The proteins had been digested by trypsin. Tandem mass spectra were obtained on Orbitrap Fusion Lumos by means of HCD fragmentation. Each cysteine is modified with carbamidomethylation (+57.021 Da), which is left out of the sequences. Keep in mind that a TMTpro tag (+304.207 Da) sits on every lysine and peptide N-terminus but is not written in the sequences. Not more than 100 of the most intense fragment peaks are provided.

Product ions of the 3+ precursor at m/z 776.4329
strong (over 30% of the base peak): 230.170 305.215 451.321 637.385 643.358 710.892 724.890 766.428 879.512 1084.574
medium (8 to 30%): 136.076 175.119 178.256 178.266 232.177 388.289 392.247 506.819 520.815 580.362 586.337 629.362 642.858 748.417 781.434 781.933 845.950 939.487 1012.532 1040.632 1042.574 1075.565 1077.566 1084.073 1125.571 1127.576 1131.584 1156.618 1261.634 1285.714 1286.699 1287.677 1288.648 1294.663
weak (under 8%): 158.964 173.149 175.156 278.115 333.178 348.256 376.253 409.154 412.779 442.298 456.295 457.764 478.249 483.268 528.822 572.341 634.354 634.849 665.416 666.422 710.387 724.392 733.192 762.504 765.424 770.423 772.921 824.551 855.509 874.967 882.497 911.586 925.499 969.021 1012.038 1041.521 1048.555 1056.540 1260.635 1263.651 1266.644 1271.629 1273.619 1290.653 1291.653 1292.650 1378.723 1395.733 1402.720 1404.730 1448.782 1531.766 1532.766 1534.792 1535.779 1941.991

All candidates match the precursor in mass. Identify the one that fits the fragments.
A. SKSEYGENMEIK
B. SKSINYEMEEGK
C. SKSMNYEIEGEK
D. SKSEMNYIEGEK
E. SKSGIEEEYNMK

Answer D: SKSEMNYIEGEK. The b and y ion matches total 9 for A, 10 for B, 14 for C, 21 for D and 6 for E.

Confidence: firm, 99%
Fragment ions:
ion	m/z
immonium Y	136.076
NY internal	278.115
intact tag	305.215
b1	392.247
MNY internal	409.154
b2++	412.779
y1	451.321
b3++	456.295
b4++	520.815
y2	580.362
b5++	586.337
b6-H2O++	634.354
b6-NH3++	634.849
y3	637.385
b6++	643.358
b7++	724.890
y4-H2O	748.417
y4	766.428
p-H2O+++	770.423
b8-NH3++	772.921
b8++	781.434
b8++ 13C	781.933
b2	824.551
b9++	845.950
y5	879.512
b3	911.586
b4	1040.632
y6	1042.574
y7	1156.618
b6	1285.714
b7	1448.782